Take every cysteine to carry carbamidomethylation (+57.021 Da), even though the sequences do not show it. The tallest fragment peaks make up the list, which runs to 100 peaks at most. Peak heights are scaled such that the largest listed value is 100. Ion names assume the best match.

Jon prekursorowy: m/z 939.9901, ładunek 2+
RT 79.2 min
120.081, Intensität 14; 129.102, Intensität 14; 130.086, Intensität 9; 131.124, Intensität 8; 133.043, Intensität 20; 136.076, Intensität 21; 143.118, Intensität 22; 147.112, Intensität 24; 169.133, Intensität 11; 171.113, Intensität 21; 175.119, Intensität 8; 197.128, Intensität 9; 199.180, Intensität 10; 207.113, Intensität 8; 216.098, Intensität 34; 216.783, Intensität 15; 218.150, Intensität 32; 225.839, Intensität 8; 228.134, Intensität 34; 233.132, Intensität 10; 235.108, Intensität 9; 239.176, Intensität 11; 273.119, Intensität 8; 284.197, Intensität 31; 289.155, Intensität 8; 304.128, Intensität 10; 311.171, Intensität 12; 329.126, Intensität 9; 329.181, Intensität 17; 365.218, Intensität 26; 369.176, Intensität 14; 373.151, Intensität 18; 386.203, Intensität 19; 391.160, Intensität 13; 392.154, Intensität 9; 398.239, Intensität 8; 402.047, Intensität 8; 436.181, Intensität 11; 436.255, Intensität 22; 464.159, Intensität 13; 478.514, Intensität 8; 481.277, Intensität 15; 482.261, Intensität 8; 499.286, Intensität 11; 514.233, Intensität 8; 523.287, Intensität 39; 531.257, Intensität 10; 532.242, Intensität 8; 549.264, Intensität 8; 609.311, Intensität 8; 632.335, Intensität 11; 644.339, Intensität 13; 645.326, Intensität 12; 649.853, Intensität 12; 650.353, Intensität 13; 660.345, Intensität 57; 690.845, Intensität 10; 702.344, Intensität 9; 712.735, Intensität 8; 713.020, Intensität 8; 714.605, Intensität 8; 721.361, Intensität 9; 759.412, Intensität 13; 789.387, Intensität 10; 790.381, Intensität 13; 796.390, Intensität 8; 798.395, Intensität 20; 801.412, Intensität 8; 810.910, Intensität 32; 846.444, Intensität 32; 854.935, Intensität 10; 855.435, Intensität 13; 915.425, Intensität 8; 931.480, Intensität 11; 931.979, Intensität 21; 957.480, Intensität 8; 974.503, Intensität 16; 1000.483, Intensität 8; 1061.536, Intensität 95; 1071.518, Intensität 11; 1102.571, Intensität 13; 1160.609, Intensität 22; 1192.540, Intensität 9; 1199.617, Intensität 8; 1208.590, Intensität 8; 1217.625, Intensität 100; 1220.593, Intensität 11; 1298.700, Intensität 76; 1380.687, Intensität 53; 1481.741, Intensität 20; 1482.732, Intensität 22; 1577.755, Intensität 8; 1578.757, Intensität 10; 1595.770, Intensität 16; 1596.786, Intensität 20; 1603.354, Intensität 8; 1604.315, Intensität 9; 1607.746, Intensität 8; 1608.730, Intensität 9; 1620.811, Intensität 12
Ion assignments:
147.112 y1 +K
218.150 y2 +A
365.218 y3 +F
436.255 y4 +A
523.287 y5 +S
660.345 y6 +H
759.412 y7 +V
846.444 y8 +S
974.503 y9 +Q
1061.536 y10 +S
1160.609 y11 +V
1217.625 y12 +G
609.311 y12 2+
1380.687 y13 +Y
690.845 y13 2+
1481.741 y14 +T
1595.770 y15 +N
798.395 y15 2+
854.935 y16 2+ +I
171.113 b2 +GL
284.197 b3 +I
398.239 b4 +N
499.286 b5 +T
129.102 y1-H2O
130.086 y1-NH3
957.480 y9-NH3
1199.617 y12-H2O
1577.755 y15-H2O
1578.757 y15-NH3
789.387 y15-H2O 2+
481.277 b5-H2O
482.261 b5-NH3
644.339 b6-H2O
645.326 b6-NH3
702.344 b7-NH3
801.412 b8-NH3
143.118 a2
931.480 p-NH3 2+
216.098 internal NT
228.134 internal IN
311.171 internal INT-H2O
329.181 internal INT
436.181 internal NTYG
120.081 imm(F)
136.076 imm(Y)
855.435 y16 2+ isotope
931.979 p-NH3 2+ isotope
1482.732 y14 isotope
1596.786 y15 isotope
Interpretation: GLINTYGVSQSVHSAFAK 0.99
Modified residues: none
Formula: C84H131N23O26
Mass error: +1.1 ppm
Protein: assimilatory sulfite reductase (NADPH) (A0A0F7SFS4)
Species: Phaffia rhodozyma
Neutral mass: 1877.966 Da
Order taken from the database: G1-L2

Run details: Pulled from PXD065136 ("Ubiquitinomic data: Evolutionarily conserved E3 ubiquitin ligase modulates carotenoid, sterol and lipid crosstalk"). Sample source (organism): Phaffia rhodozyma. Sample conditions: strain: CBS 6938; material: cells; time: 12 h culture; extract: K-ε-GG ubiquitin remnant peptide enrichment. Proteolysis was carried out with trypsin. Recorded with HCD fragmentation (instrument: Q Exactive HF-X).